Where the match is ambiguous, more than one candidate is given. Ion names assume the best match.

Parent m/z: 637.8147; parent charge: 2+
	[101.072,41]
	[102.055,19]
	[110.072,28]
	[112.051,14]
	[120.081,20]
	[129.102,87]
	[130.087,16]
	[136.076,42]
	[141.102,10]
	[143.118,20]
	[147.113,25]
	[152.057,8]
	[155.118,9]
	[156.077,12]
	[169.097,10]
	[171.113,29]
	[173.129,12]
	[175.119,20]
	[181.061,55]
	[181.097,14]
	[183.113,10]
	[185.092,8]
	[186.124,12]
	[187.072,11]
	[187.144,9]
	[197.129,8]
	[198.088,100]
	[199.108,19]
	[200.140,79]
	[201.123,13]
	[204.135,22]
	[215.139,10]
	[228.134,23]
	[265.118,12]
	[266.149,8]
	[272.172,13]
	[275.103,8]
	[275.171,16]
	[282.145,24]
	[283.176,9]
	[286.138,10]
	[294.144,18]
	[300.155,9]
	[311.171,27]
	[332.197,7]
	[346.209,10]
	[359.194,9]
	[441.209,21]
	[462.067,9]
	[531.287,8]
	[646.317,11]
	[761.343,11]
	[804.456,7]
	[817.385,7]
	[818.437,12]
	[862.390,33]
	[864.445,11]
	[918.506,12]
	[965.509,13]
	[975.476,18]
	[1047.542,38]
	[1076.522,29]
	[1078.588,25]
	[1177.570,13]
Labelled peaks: 175.119 y1, 531.287 y4, 646.317 y5, 761.343 y6, 862.390 y7, 975.476 y8, 1076.522 y9, 1177.570 y10, 199.108 b2, 300.155 b3, 181.097 b2-H2O, 282.145 b3-H2O, 171.113 a2, 102.055 E immonium
ID: PTTLTDDEINR
ID confidence: confident
Mods: none
Chemical formula: C52H87N15O22
Monoisotopic mass: 1273.6150 Da
Bonds covered: 8 of 10
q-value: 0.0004
From protein: C-1-tetrahydrofolate synthase, cytoplasmic (Mthfd1, Q922D8)
Protein's organism: Mus musculus
Measured neutral mass: 1273.615 Da

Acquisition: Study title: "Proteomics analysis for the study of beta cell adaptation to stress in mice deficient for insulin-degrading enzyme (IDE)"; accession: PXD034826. Sample origin: Mus musculus. The protein sample was treated with trypsin for digestion. Source instrument: timsTOF. Charge deconvolution was applied to those fragments whose charge was readable.